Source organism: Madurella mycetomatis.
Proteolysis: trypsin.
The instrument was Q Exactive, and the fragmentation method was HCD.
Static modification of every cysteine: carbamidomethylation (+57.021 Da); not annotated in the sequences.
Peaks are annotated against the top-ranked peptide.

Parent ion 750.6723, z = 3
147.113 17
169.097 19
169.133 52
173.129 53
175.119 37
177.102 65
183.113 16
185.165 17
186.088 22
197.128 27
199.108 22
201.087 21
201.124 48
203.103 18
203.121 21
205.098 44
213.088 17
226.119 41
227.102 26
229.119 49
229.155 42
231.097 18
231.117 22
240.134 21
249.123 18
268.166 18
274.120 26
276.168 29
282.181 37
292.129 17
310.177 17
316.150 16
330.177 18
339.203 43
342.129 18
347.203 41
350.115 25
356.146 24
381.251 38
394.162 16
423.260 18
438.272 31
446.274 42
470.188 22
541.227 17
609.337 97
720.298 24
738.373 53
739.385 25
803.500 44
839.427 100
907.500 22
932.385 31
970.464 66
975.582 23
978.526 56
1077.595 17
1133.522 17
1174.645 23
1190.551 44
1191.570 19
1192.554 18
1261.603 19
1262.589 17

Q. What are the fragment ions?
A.
| m/z | ion |
|---|---|
| 175.119 | y_1 |
| 177.102 | a_2 |
| 205.098 | b_2 |
| 274.120 | b_3-H2O |
| 276.168 | y_2 |
| 292.129 | b_3 |
| 316.150 | int(SID) |
| 330.177 | y_3-NH3 |
| 342.129 | int(DPE) |
| 347.203 | y_3 |
| 356.146 | int(PEE) |
| 394.162 | int(TEY) |
| 446.274 | y_4 |
| 470.188 | int(PEEN) |
| 541.227 | int(PEENA) |
| 609.337 | y_5 |
| 738.373 | y_6 |
| 839.427 | y_7 |
| 970.464 | y_8 |
| 1133.522 | y_9 |
| 1190.551 | y_10 |
| 1261.603 | y_11 |

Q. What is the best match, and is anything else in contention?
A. GFSIDPEENAGYMTEYVATR [99%]

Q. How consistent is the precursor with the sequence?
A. Expected m/z 750.6722; deviation +0.2 ppm.

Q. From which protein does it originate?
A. Mitogen-activated protein kinase (MMYC01_205938, A0A175W2Y7), residues 173 to 192.